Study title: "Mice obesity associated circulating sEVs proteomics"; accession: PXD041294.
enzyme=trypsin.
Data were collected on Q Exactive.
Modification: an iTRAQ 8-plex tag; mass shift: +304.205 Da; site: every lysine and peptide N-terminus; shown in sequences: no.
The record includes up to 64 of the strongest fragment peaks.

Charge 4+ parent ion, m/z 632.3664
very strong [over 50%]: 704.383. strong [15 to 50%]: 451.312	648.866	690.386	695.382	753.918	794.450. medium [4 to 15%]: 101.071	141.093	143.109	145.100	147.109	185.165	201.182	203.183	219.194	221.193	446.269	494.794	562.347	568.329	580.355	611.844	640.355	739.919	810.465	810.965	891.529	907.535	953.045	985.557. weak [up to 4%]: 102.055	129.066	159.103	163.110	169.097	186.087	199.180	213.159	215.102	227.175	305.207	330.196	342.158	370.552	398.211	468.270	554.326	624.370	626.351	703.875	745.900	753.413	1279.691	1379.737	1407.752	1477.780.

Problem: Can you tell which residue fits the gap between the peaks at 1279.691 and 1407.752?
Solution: A difference of 128.061 is observed; it matches glutamine (Q), residue mass 128.059.

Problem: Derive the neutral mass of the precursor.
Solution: The m/z less the proton mass (1.00728), all multiplied by 4, is 2525.436 Da.

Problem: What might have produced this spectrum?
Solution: YRPGLPFSGQVLLVDEK - 0.99

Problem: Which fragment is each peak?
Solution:
immonium Q	101.071
immonium E	102.055
internal-VL-CO	185.165
internal-GQ	186.087
internal-LL-CO	199.180
internal-VL	213.159
internal-VD	215.102
internal-LL	227.175
b5^2	446.269
y1	451.312
b1	468.270
b6^2	494.794
y2-H2O	562.347
b7^2	568.329
y2	580.355
b8^2	611.844
b2	624.370
b9^2	640.355
y3	695.382
b10^2	704.383
b11^2	753.918
y4	794.450
b12^2	810.465
b12^2 M+1	810.965
b5	891.529
y5	907.535
b9	1279.691
b10	1407.752

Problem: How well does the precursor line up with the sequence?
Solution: Calc. m/z 632.3690, error -4.0 ppm.

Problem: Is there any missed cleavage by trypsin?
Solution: None present.

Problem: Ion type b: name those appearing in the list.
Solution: b1, b2, b5, b6, b7, b8, b9, b10, b11 and b12.